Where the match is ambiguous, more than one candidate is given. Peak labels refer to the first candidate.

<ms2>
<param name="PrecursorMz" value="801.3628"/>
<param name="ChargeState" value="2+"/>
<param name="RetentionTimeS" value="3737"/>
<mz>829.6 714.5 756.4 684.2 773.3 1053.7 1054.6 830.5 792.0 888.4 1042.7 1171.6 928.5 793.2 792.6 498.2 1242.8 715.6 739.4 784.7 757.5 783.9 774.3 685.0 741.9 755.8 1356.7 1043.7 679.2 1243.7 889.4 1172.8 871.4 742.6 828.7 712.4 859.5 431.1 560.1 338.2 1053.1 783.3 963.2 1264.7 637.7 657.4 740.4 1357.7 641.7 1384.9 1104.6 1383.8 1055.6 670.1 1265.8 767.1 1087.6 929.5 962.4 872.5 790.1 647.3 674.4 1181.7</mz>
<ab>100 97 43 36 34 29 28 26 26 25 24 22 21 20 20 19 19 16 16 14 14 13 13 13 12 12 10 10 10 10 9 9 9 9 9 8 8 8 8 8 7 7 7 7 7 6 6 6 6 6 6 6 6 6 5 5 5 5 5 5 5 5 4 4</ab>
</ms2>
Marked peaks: y(5) = 714.5, y(6) +D = 829.6, y(7) +V = 928.5, y(8) +N = 1042.7, y(9) +E = 1171.6, y(10) +A = 1242.8, y(11) +N = 1356.7, y(11)^2 = 679.2, b(4) = 431.1, b(5) +E = 560.1, b(6) +N = 674.4, b(7) +V = 773.3, b(8) +D = 888.4, b(6)-NH3 = 657.4, b(7)-NH3 = 756.4, b(8)-NH3 = 871.4, p-H2O^2 = 792.6, y(5) 13C = 715.6, b(7)-NH3 13C = 757.5, b(7) 13C = 774.3, y(6) 13C = 830.5, b(8)-NH3 13C = 872.5, b(8) 13C = 889.4, y(7) 13C = 929.5, y(8) 13C = 1043.7, y(9) 13C = 1172.8, y(10) 13C = 1243.7, y(11) 13C = 1357.7
Interpretation: NMNAENVDPLC[+57.0215]YR[+6.0201] 99%
PTMs: carbamidomethylation on C11 and a heavy SILAC label on R13; Elemental formula: C59[13C]6H102N20O23S2; Monoisotopic mass: 1600.7069 Da; Share of listed intensity explained: 60%; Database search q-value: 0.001; Observed mass: 1600.711 Da

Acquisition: Species sampled: Saccharomyces cerevisiae. Conditions of this sample: run type: fraction series; material: daughter cells; time: one synchronized cell cycle from virgin G1 cells; fraction: 3. The protease here was trypsin. Note that the instrument was LTQ Orbitrap. MS2 resolution: low (0.5 m/z tolerance).